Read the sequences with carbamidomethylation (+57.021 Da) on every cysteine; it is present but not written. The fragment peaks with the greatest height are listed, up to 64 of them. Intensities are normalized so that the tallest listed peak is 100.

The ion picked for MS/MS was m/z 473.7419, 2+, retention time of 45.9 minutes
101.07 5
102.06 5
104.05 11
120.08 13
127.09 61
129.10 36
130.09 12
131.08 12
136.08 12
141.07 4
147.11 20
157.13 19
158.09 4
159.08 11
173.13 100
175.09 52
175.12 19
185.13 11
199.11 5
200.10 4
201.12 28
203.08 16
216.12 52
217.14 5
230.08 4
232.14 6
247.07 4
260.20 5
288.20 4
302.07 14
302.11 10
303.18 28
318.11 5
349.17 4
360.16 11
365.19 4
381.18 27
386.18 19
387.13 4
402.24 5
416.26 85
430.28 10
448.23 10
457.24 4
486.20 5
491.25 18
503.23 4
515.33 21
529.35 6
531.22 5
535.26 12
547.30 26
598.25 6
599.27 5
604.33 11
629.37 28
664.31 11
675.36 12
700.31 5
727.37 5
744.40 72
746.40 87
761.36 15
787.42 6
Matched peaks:
175.12  y1
232.14  y2
303.18  y3
416.26  y4
515.33  y5
629.37  y6
744.40  y7
203.08  b2
318.11  b3
531.22  b5
158.09  y1-17
727.37  y7-17
175.09  a2
503.23  a5
104.05  imm M
Sequence: AMDNVIAGR
Confidence: confident, 99%
Mods: none | Elemental formula: C38H67N13O13S | Theoretical neutral mass: 945.4702 Da | Bonds covered: 7 of 8 | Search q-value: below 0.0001 | Precursor neutral mass: 945.469 Da | Residues whose order the peaks leave open: A1-M2
Further peaks fit a co-eluting peptide: TVAQVCLR [z=2] - b2 201.12, y2 288.20, y3 448.23, y4 547.30, y5 675.36, y6 746.40

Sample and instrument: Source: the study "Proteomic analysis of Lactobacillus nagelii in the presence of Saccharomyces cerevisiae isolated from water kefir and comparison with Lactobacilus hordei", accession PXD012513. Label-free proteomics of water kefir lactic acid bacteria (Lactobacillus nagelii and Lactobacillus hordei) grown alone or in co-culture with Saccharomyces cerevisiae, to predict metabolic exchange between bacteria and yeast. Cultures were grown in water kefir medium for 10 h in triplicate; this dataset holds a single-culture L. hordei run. Sample conditions: organism: Liquorilactobacillus hordei; strain: TMW 1.1822; material: whole culture cells; treatment: none (single culture); time: 10 hour; medium: water kefir medium. The proteins had been digested by trypsin. Recorded with HCD fragmentation (instrument: Q Exactive HF).